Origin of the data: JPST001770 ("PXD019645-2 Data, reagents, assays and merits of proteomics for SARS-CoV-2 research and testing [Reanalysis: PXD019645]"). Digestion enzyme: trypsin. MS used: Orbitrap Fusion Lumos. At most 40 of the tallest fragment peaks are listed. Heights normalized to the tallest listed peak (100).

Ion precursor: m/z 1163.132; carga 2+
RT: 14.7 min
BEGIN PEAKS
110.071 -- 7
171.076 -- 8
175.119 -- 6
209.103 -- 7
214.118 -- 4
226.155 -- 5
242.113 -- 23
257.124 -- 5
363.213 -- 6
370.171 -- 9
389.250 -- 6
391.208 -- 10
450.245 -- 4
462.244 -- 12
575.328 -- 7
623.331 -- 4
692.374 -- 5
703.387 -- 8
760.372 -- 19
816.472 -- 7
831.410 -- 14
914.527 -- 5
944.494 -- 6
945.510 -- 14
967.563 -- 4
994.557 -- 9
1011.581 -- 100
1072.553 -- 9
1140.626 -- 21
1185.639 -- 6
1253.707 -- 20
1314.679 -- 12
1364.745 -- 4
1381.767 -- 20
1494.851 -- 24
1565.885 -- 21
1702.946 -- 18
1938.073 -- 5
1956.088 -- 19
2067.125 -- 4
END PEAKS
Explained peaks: 175.119 [y1] | 389.250 [y3] | 914.527 [y8] | 1011.581 [y9] | 1140.626 [y10] | 1253.707 [y11] | 1381.767 [y12] | 1494.851 [y13] | 1565.885 [y14] | 1702.946 [y15] | 1956.088 [y18] | 171.076 [b2] | 242.113 [b3] | 370.171 [b4] | 760.372 [b8] | 831.410 [b9] | 944.494 [b10] | 1072.553 [b11] | 1185.639 [b12] | 1314.679 [b13] | 994.557 [y9-NH3] | 1364.745 [y12-NH3] | 1938.073 [y18-H2O] | 2067.125 [y19-NH3] | 214.118 [a3] | 209.103 [int HA] | 257.124 [int GAQ] | 391.208 [int PGVH] | 450.245 [int HALQ] | 462.244 [int PGVHA] | 575.328 [int PGVHAL] | 110.071 [immonium H]
Candidate: (+42.01)-AGAQPGVHALQLEPPTVVETLR (confidence 99%)
Elemental formula: C103H169N29O32
Backbone bonds with an ion: 13 of 21
Precursor neutral mass: 2324.249 Da
Order taken from the database: A1-G2, P5-V7, P15-E19, T20-L21